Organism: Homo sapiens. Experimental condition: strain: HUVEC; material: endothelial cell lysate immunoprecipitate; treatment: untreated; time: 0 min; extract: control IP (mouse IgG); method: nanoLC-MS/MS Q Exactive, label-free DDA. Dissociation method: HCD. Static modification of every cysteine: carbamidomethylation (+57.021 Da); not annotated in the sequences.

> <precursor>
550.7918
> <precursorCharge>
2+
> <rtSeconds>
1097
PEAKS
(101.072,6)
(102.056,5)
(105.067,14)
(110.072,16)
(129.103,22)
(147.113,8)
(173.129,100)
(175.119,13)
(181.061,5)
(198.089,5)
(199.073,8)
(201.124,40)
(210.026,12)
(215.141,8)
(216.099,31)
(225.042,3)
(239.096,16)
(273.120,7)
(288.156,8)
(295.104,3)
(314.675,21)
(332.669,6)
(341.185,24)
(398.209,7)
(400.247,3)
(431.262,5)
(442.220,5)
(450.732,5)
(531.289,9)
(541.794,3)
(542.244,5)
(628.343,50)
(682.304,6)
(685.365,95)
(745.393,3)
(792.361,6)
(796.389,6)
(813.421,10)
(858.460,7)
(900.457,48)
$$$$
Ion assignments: 101.072 = immonium Q | 173.129 = a2+ | 175.119 = y1+ | 198.089 = SQ-H2O internal | 201.124 = b2+ | 216.099 = SQ internal | 273.120 = SQG internal | 288.156 = b3+ | 314.675 = y6++ | 398.209 = b4-H2O+ | 442.220 = y9-NH3++ | 450.732 = y9++ | 531.289 = y5+ | 628.343 = y6+ | 685.365 = y7+ | 813.421 = y8+ | 900.457 = y9+
Best candidate: SISQGPPTASR
ID confidence: 0.99
PTMs: none; Formula: C45H77N15O17; Explained intensity: 70%; Bonds covered: 6 of 10; From protein: Dedicator of cytokinesis protein 6 (DOCK6, Q96HP0); Organism: Homo sapiens; Order not shown by the fragments: S1-I2, P7-S10